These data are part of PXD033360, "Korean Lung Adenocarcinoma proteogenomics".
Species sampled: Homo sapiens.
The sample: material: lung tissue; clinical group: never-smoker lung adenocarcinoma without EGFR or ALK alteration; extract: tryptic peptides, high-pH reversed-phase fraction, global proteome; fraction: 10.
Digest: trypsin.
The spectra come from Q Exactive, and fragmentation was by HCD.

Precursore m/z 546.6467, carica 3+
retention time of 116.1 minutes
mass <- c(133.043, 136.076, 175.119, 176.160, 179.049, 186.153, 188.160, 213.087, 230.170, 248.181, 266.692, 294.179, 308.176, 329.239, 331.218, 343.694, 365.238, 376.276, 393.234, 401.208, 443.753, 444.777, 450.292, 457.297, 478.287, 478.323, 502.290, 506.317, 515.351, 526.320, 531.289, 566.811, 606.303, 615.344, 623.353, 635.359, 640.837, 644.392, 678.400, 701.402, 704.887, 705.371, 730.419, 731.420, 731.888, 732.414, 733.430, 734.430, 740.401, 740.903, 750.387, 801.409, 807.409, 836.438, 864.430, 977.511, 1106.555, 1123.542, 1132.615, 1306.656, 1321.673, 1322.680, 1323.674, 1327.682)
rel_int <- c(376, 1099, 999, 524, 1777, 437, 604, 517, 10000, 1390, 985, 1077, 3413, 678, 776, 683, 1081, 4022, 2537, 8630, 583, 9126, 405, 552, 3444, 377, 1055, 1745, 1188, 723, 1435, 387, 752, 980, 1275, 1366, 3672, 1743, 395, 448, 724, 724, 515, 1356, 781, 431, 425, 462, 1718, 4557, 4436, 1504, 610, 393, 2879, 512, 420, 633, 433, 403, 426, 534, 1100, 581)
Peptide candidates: {"[+229.1629]-YLEDGGLERK[+229.1629]": "near certain, 99%"}
Molecular formula: C67[13C]8H122N16[15N]2O22 | Theoretical neutral mass: 1636.9190 Da | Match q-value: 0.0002 | From protein: Epoxide hydrolase 1 (EPHX1, P07099) | Protein positions: 339-348 | Species: Homo sapiens | Order not shown by the fragments: none
Assignments:
- 230.170: intact tag
- 444.777: y6^2
- 750.387: b4
- 376.276: y1
- 864.430: b6
- 393.234: b1
- 506.317: b2
- 644.392: y3-NH3
- 635.359: b3
- 623.353: y9^2
- 515.351: y2-NH3
- 136.076: immonium Y
- 365.238: a1
- 502.290: y7^2
- 266.692: y2^2
- 807.409: b5
- 977.511: b7
- 1132.615: y8
- 1106.555: b8
- 836.438: a6
- 566.811: y8^2
- 478.323: a2